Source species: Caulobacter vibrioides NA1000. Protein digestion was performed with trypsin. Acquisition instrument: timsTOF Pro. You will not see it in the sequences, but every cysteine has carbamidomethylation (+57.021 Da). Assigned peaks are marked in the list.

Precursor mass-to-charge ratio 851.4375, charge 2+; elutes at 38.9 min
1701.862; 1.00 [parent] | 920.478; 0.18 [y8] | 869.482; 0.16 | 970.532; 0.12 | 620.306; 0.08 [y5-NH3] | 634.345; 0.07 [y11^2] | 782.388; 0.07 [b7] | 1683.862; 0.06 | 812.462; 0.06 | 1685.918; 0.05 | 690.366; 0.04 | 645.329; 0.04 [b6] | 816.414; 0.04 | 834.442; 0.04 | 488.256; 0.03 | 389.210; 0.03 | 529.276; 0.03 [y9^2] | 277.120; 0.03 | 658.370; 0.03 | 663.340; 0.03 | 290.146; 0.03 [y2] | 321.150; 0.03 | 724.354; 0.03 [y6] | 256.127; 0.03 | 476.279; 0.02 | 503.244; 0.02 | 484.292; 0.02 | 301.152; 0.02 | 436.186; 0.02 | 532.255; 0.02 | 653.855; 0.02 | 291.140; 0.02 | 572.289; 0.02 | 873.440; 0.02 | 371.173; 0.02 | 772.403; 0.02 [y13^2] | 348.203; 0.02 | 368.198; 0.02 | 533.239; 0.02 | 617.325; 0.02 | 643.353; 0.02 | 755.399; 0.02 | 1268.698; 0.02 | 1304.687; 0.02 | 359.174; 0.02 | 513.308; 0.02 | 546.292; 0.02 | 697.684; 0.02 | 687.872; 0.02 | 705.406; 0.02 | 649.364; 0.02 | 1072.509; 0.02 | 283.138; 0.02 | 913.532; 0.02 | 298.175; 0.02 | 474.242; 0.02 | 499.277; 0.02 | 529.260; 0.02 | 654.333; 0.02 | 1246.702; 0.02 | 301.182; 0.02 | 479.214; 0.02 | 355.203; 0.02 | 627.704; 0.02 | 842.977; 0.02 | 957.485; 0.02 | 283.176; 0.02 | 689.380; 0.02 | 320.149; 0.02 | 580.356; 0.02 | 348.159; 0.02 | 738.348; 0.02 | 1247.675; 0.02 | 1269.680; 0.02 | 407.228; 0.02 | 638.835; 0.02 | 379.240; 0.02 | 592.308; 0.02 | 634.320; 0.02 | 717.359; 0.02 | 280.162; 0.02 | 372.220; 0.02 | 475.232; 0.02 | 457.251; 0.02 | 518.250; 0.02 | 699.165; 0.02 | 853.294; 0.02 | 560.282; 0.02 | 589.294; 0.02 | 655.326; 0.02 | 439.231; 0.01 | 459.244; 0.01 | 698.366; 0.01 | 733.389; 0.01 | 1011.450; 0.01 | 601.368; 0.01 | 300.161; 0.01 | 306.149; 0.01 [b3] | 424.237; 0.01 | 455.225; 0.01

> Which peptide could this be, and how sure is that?
- SAFEPLHPVSFSLDR [99%]
Likely interfering peptide: ASAVAGYLTGPGGVLVDR/2 at m/z 851.96, with y5 601.37, b8 733.39, y8 812.46, b9 834.44, y9 869.48, y10 970.53